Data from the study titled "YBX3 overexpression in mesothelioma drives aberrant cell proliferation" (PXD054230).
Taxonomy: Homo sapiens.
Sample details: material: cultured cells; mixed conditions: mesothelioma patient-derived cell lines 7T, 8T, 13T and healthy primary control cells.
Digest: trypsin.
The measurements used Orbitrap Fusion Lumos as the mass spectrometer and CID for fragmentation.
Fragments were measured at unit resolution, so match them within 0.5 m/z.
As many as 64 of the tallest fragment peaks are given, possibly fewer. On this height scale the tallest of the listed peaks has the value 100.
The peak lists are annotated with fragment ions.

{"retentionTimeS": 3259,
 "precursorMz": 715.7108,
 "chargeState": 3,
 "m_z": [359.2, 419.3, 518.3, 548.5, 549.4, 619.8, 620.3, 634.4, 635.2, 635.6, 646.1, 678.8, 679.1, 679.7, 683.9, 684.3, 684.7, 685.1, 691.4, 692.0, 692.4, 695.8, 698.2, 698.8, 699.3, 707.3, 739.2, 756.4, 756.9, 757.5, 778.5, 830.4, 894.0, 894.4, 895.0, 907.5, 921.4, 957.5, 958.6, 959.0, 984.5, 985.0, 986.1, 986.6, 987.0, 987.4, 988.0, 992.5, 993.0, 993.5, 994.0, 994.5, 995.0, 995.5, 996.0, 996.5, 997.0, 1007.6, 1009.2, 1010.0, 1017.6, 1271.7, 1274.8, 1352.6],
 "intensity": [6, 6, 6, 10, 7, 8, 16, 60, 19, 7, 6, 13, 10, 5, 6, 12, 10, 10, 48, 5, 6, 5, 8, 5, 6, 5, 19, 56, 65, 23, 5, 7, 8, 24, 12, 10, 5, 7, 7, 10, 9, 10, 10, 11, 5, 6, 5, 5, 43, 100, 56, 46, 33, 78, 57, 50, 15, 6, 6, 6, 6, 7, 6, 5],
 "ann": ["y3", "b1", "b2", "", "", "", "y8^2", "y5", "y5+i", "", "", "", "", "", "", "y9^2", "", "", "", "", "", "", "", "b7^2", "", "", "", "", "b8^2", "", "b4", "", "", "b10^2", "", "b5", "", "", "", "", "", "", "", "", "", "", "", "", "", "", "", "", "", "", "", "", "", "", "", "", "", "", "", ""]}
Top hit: [+304.2071]-NVMEEGK[+304.2071]DFQPSR, good, 90%
Calculated monoisotopic mass: 2144.1181 Da
Intensity explained: 21%
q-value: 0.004
Source protein: Coatomer subunit beta' (COPB2, P35606)
Residues: 834-846
Observed mass: 2144.111 Da
Order not shown by the fragments: M3-E4, G6-K7, F9-Q10, P11-R13